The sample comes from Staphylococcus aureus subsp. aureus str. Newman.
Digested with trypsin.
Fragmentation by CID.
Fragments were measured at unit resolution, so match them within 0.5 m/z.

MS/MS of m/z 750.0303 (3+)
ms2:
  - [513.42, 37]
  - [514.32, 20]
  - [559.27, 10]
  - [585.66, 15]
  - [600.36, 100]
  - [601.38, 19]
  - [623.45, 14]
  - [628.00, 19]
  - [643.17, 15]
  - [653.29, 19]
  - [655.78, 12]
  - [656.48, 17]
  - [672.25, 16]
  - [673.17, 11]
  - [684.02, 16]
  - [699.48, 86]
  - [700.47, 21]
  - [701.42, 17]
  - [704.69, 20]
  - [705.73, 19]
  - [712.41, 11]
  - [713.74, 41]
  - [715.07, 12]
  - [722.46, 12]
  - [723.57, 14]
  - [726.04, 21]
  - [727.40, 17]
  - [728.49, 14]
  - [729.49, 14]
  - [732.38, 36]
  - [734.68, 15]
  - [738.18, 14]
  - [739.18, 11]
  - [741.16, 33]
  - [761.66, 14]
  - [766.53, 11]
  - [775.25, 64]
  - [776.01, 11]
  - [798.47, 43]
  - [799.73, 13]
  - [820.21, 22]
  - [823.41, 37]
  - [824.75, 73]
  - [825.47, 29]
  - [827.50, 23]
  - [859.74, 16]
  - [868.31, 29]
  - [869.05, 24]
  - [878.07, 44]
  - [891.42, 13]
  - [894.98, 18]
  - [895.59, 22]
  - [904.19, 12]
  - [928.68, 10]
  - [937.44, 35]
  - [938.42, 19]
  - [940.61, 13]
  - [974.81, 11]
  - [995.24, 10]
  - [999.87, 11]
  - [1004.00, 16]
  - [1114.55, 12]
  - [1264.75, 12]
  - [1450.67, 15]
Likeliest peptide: MMGEGFGINPTEGEVVSPIAGR, good
Theoretical neutral mass: 2247.0664 Da | Precursor error: +1.2 ppm | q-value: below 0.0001 | Order not fixed by the main ion series: M1-F6, G7-I8, P10-E14, P18-R22
Annotated peaks: 513.42 = y5; 559.27 = b11-H2O²⁺; 600.36 = y6; 601.38 = y6 M+1; 653.29 = b6; 656.48 = y13²⁺; 699.48 = y7; 700.47 = y7 M+1; 713.74 = y14²⁺; 726.04 = b14²⁺; 766.53 = b15-H2O²⁺; 775.25 = b15²⁺; 798.47 = y8 or y16²⁺; 823.41 = b8; 824.75 = b16²⁺; 937.44 = b9; 938.42 = b9 M+1; 1450.67 = b14